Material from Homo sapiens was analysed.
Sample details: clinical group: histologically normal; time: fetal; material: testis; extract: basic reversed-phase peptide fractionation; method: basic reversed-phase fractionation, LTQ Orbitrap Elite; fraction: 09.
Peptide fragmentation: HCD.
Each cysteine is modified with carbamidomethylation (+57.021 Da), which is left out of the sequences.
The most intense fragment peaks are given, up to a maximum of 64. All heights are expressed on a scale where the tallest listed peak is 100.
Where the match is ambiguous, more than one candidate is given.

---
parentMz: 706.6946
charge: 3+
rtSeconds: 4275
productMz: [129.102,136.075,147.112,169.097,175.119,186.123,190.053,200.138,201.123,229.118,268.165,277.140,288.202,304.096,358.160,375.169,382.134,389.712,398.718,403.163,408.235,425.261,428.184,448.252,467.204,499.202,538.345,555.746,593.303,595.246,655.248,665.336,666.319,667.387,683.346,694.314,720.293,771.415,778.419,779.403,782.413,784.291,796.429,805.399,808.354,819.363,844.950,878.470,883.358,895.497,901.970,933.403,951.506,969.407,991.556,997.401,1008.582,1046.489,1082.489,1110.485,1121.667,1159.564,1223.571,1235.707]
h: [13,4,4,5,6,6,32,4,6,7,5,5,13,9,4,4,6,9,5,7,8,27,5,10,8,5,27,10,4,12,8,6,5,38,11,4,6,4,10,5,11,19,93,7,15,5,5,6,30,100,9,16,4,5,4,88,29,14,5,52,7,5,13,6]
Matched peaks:
190.053  b1
201.123  EV-CO internal
229.118  EV internal
288.202  y2
304.096  b2
358.160  VEE internal
375.169  a3
382.134  DHE internal
389.712  y6-H2O²⁺
398.718  y6²⁺
403.163  b3
408.235  y3-NH3
425.261  y3
448.252  y7²⁺
499.202  b8²⁺
538.345  y4
555.746  b9²⁺
655.248  b5
667.387  y5
720.293  b6-CH4SO
778.419  y6-H2O
779.403  y6-NH3
784.291  b6
796.429  y6
819.363  b7-CH4SO
878.470  y7-NH3
883.358  b7
895.497  y7
933.403  b8-CH4SO
969.407  a8
991.556  y8-NH3
997.401  b8
1008.582  y8
1046.489  b9-CH4SO
1082.489  a9
1110.485  b9
1121.667  y9
1159.564  b10-CH4SO
1223.571  b10
1235.707  y10
Leading candidate: [Acetyl]-M[Oxidation]NVDHEVNLLVEEIHRL (confidence 0.99)
Molecular formula: C91H148N26O30S
Calculated mass: 2117.0575 Da
Cleavages seen: 14 of 16
Protein: Costars family protein ABRACL (ABRACL, Q9P1F3)